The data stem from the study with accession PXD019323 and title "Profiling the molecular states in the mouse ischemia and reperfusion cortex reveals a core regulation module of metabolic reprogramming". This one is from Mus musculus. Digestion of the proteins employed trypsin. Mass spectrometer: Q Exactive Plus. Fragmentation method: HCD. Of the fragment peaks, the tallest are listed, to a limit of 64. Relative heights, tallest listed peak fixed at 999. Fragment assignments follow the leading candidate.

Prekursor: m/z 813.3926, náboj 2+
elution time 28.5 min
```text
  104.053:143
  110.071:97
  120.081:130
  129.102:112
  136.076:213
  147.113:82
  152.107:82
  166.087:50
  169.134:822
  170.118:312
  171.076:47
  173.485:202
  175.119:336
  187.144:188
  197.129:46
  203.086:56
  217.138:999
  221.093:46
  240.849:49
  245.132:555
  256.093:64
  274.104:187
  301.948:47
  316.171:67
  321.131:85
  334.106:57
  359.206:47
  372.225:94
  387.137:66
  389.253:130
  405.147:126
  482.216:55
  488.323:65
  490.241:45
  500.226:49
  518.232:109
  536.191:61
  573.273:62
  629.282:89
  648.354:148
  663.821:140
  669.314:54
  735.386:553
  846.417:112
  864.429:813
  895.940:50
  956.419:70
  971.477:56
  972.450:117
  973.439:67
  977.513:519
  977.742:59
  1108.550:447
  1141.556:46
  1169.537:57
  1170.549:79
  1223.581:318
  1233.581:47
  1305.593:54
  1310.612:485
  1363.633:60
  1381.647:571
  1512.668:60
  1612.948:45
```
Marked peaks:
104.053: imm M
175.119: y1+
203.086: int(MA)
217.138: a2+
245.132: b2+
256.093: int(ASD-H2O)
274.104: int(ASD)
316.171: b3+
334.106: int(SDM)
372.225: y2-NH3+
389.253: y2+
405.147: int(MASD)
488.323: y3+
500.226: b5-H2O+
518.232: b5+
648.354: y4+
735.386: y5+
846.417: y6-H2O+
864.429: y6+
977.513: y7+
1108.550: y8+
1223.581: y9+
1310.612: y10+
1363.633: y11-H2O+
1381.647: y11+
Candidates: {"LMASDMIESC[Carbamidomethyl]VK[hydroxyisobutyryl]R": "90%"}
Theoretical neutral mass: 1624.7623 Da
Precursor mass error: +5.1 ppm
Matched intensity: 64%
Cleavages seen: 11 of 12
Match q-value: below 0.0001
Source protein: Calcium-dependent secretion activator 1 (Cadps, Q80TJ1)
Neutral mass: 1624.771 Da